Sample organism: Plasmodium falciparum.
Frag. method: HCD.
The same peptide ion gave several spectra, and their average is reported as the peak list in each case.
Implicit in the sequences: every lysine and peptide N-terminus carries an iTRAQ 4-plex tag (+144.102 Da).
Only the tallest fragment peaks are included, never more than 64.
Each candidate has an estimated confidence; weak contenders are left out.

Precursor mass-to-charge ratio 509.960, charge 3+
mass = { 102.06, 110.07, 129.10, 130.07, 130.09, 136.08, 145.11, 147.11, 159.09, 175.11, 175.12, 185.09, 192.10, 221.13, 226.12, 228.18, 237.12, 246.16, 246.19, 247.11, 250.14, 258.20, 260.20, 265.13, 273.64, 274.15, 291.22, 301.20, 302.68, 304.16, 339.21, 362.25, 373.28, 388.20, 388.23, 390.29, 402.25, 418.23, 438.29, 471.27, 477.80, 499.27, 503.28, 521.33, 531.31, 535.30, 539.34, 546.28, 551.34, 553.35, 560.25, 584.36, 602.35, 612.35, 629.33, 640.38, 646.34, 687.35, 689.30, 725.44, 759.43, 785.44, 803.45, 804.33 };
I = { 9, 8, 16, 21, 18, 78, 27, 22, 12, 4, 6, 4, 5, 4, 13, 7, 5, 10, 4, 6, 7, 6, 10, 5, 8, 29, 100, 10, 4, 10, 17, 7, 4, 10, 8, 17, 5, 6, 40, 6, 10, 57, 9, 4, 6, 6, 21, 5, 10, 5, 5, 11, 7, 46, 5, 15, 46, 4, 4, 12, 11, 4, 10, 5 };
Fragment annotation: 291.22 y1, 438.29 y2, 539.34 y3, 640.38 y4, 803.45 y5, 274.15 b1, 499.27 b3, 612.35 b4, 725.44 b5, 521.33 y3-18, 785.44 y5-18, 246.16 a1, 471.27 a3, 584.36 a4, 226.12 int. PQ, 339.21 int. PQL, 102.06 immonium E, 136.08 immonium Y, 145.11 intact tag
Potential peptides:
- EPQLIYTTFK (0.99)
Chemical formula: C67[13C]6H114N14[15N]2O19 | Intensity explained: 56% | Order not fixed by the main ion series: P2-Q3